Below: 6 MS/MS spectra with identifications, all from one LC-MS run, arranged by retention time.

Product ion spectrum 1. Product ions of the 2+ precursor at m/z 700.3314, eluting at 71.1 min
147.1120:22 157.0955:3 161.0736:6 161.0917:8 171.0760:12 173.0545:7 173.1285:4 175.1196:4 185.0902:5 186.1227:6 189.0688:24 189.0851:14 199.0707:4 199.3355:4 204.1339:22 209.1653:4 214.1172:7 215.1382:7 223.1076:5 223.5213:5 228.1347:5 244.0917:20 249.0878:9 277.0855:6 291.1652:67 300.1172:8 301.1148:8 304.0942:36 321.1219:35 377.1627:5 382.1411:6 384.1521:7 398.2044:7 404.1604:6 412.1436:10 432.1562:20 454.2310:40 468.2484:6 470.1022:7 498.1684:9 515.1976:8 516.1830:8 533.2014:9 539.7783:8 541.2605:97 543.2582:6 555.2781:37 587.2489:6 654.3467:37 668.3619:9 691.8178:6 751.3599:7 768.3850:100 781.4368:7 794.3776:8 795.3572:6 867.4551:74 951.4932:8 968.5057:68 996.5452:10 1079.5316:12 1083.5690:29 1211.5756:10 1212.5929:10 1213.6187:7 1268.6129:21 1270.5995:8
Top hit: MGDQTVNISYSGK (0.99)
Theoretical neutral mass: 1398.6449 Da
Share of listed intensity explained: 69%
Protein match: Phosphate-specific transport system accessory protein PhoU (B9G79_13525, A0A1Z3NAQ3)
Ions assigned:
  147.11 y(1) +K
  204.13 y(2) +G
  291.17 y(3) +S
  454.23 y(4) +Y
  541.26 y(5) +S
  654.35 y(6) +I
  768.39 y(7) +N
  867.46 y(8) +V
  968.51 y(9) +T
  1211.58 y(11) +DQ
  1268.61 y(12) +G
  189.07 b(2) +MG
  304.09 b(3) +D
  432.16 b(4) +Q
  533.20 b(5) +T
  186.12 y(2)-H2O
  751.36 y(7)-NH3
  951.49 y(9)-NH3
  1079.53 y(10)-NH3
  539.78 y(10)-H2O++
  515.20 b(5)-H2O
  516.18 b(5)-NH3
  161.07 a(2)
  404.16 a(4)
  691.82 precursor-NH3++
  173.05 internal-GD
  214.12 internal-VN
  228.13 internal-NI
  244.09 internal-DQ
  301.11 internal-GDQ

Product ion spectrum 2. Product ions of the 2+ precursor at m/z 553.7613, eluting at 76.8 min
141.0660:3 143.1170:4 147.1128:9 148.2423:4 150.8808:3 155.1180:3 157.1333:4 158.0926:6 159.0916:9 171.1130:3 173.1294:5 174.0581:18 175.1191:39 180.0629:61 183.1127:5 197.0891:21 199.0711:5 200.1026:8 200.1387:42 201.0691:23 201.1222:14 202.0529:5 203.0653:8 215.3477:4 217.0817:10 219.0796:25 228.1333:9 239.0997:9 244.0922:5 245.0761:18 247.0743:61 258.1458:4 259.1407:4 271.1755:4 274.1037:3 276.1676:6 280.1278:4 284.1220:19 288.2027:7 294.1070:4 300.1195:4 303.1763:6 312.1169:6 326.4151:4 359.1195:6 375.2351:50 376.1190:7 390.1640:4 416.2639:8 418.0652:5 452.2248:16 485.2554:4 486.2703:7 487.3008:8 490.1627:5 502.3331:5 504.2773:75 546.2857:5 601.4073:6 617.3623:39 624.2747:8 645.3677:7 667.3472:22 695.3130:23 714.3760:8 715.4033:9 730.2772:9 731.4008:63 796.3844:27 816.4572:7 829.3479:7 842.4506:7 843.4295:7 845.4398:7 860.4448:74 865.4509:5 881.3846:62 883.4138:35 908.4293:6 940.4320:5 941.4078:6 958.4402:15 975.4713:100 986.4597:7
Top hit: MDENLESLR (0.99)
Theoretical neutral mass: 1105.5074 Da
Share of listed intensity explained: 55%
Ions assigned:
  175.12 y(1) +R
  288.20 y(2) +L
  375.24 y(3) +S
  504.28 y(4) +E
  617.36 y(5) +L
  731.40 y(6) +N
  860.44 y(7) +E
  975.47 y(8) +D
  247.07 b(2) +MD
  376.12 b(3) +E
  490.16 b(4) +N
  158.09 y(1)-NH3
  271.18 y(2)-NH3
  486.27 y(4)-H2O
  714.38 y(6)-NH3
  843.43 y(7)-NH3
  958.44 y(8)-NH3
  219.08 a(2)
  173.13 internal-SL-CO
  183.11 internal-SL-H2O
  199.07 internal-ES-H2O
  200.14 internal-NL-CO
  201.12 internal-SL
  217.08 internal-ES
  228.13 internal-NL
  244.09 internal-EN
  245.08 internal-DE
  359.12 internal-DEN

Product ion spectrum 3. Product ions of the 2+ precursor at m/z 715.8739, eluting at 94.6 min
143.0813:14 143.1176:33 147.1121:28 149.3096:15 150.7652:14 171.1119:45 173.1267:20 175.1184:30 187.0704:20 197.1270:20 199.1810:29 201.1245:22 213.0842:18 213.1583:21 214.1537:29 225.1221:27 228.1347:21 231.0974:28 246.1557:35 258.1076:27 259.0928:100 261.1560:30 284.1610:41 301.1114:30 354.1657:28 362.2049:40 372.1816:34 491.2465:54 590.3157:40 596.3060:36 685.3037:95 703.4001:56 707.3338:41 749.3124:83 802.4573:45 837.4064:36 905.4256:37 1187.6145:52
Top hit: EEIEQVLVETNK (0.99)
Theoretical neutral mass: 1429.7300 Da
Share of listed intensity explained: 29%
Protein match: Uncharacterized protein (Bd2795, Q6MJI2)
Ions assigned:
  147.11 y(1) +K
  261.16 y(2) +N
  362.20 y(3) +T
  491.25 y(4) +E
  590.32 y(5) +V
  703.40 y(6) +L
  259.09 b(2) +EE
  354.17 b(3)-H2O
  231.10 a(2)

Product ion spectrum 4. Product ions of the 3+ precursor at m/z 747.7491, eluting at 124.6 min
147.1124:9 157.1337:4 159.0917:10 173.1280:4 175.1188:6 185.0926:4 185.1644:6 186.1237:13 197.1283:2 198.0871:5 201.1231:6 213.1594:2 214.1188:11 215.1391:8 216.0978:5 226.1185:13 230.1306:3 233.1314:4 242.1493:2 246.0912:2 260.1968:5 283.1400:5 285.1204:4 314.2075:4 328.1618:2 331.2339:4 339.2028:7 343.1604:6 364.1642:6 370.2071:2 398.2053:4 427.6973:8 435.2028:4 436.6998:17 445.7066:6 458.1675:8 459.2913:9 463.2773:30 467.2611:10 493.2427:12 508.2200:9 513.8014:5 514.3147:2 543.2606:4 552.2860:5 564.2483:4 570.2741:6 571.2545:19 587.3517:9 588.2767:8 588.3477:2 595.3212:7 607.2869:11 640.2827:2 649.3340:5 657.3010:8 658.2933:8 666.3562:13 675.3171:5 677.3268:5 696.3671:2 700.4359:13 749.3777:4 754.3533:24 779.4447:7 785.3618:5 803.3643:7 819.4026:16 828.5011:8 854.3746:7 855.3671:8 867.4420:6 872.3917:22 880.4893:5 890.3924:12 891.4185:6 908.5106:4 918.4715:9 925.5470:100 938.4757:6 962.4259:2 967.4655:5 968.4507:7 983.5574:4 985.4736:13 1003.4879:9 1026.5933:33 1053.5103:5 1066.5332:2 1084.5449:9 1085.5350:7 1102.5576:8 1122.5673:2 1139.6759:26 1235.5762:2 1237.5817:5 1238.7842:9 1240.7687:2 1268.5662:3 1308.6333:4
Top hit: QTMNLSQSLVITPQLQQAIK (0.99)
Theoretical neutral mass: 2240.2199 Da
Share of listed intensity explained: 58%
Ions assigned:
  147.11 y(1) +K
  260.20 y(2) +I
  331.23 y(3) +A
  459.29 y(4) +Q
  587.35 y(5) +Q
  700.44 y(6) +L
  828.50 y(7) +Q
  925.55 y(8) +P
  463.28 y(8)++
  1026.59 y(9) +T
  513.80 y(9)++
  1139.68 y(10) +I
  588.28 b(5)
  675.32 b(6) +S
  803.36 b(7) +Q
  1003.49 b(9) +SL
  1102.56 b(10) +V
  314.21 y(3)-NH3
  458.17 b(4)-NH3
  570.27 b(5)-H2O
  571.25 b(5)-NH3
  657.30 b(6)-H2O
  785.36 b(7)-H2O
  872.39 b(8)-H2O
  985.47 b(9)-H2O
  1084.54 b(10)-H2O
  1085.54 b(10)-NH3
  173.13 internal-LS-CO
  185.16 internal-LV-CO
  197.13 internal-IT-H2O
  198.09 internal-SQ-H2O
  201.12 internal-LS
  213.16 internal-LV
  215.14 internal-IT
  216.10 internal-SQ
  226.12 internal-PQ
  242.15 internal-QL
  246.09 internal-MN
  328.16 internal-QQA
  339.20 internal-PQL
  370.21 internal-QLQ
  467.26 internal-PQLQ
  595.32 internal-PQLQQ
  666.36 internal-PQLQQA

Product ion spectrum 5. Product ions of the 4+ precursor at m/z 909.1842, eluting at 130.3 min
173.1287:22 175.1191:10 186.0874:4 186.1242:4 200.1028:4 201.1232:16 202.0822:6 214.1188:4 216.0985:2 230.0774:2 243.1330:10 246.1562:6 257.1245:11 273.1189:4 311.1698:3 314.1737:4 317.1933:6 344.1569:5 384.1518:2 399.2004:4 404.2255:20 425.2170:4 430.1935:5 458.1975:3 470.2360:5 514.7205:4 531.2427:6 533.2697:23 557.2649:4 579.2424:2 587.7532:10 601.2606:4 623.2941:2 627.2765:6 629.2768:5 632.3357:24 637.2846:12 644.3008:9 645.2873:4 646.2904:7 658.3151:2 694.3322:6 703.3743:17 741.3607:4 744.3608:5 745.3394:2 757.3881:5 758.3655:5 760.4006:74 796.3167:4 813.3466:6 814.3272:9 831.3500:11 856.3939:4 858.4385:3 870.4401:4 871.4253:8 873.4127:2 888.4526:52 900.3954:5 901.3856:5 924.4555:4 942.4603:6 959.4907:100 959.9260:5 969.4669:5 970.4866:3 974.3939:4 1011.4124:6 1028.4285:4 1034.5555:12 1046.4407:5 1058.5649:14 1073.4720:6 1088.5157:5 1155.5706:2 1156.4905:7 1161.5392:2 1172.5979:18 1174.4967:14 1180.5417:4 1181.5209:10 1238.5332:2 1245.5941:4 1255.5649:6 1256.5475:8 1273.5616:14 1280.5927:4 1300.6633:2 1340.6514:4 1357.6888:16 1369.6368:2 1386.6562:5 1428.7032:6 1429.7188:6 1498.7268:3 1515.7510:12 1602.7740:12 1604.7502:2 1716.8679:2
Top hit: TVNDTNDASQQVLEASNMLSSAGQNVAQGAVESAAR (0.99)
Theoretical neutral mass: 3632.6973 Da
Share of listed intensity explained: 75%
Protein match: Chemotaxis protein (B9G79_03905, A0A1Z3N5K8)
Ions assigned:
  175.12 y(1) +R
  246.16 y(2) +A
  317.19 y(3) +A
  404.23 y(4) +S
  533.27 y(5) +E
  632.34 y(6) +V
  703.37 y(7) +A
  760.40 y(8) +G
  888.45 y(9) +Q
  959.49 y(10) +A
  1058.56 y(11) +V
  1172.60 y(12) +N
  1300.66 y(13) +Q
  1357.69 y(14) +G
  1515.75 y(16) +SA
  1602.77 y(17) +S
  858.44 y(18)++ +L
  201.12 b(2) +TV
  430.19 b(4) +ND
  531.24 b(5) +T
  645.29 b(6) +N
  831.35 b(8) +DA
  1046.44 b(10) +SQ
  1174.50 b(11) +Q
  1273.56 b(12) +V
  1386.66 b(13) +L
  870.44 y(9)-H2O
  871.43 y(9)-NH3
  942.46 y(10)-NH3
  1155.57 y(12)-NH3
  1340.65 y(14)-NH3
  1498.73 y(16)-NH3
  627.28 b(6)-H2O
  813.35 b(8)-H2O
  814.33 b(8)-NH3
  1028.43 b(10)-H2O
  1156.49 b(11)-H2O
  1255.56 b(12)-H2O
  1256.55 b(12)-NH3
  1369.64 b(13)-NH3
  173.13 a(2)
  186.09 internal-GQ
  186.12 internal-VN-CO
  200.10 internal-AQ
  202.08 internal-SN
  214.12 internal-VN
  216.10 internal-TN
  230.08 internal-ND
  243.13 internal-LE
  257.12 internal-QQ
  273.12 internal-ASN
  314.17 internal-LEA
  344.16 internal-SQQ
  399.20 internal-GQNV

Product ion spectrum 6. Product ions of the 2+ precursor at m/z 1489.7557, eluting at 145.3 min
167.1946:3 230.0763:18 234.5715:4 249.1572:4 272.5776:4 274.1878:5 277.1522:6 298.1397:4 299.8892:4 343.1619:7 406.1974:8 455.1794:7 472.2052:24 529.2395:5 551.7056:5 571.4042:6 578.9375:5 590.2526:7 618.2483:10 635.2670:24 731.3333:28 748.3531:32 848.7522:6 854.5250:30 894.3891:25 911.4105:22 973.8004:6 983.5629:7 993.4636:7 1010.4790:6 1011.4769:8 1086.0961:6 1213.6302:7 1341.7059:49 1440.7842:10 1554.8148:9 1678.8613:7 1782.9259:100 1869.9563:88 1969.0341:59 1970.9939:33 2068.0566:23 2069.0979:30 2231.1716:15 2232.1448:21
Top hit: DNLEYLYVVSPMNVGATEEPWALIVR (0.98)
Theoretical neutral mass: 2977.4895 Da
Share of listed intensity explained: 78%
Protein match: McpB (mcpB, Q6URI6)
Ions assigned:
  274.19 y(2) +VR
  854.53 y(7)
  983.56 y(8) +E
  1341.71 y(12)
  1440.78 y(13) +V
  1554.81 y(14) +N
  1782.93 y(16) +PM
  1869.96 y(17) +S
  1969.03 y(18) +V
  2068.06 y(19) +V
  2231.17 y(20) +Y
  230.08 b(2) +DN
  343.16 b(3) +L
  472.21 b(4) +E
  635.27 b(5) +Y
  748.35 b(6) +L
  911.41 b(7) +Y
  1010.48 b(8) +V
  455.18 b(4)-NH3
  618.25 b(5)-NH3
  731.33 b(6)-NH3
  894.39 b(7)-NH3
  993.46 b(8)-NH3
  277.15 internal-YL
  406.20 internal-LEY

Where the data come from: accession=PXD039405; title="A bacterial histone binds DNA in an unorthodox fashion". Experimental condition: organism: Bdellovibrio bacteriovorus; material: cells; extract: whole cell extract; method: Q Exactive, HCD, 120 min gradient. Digested with trypsin. Fragmentation was done with HCD.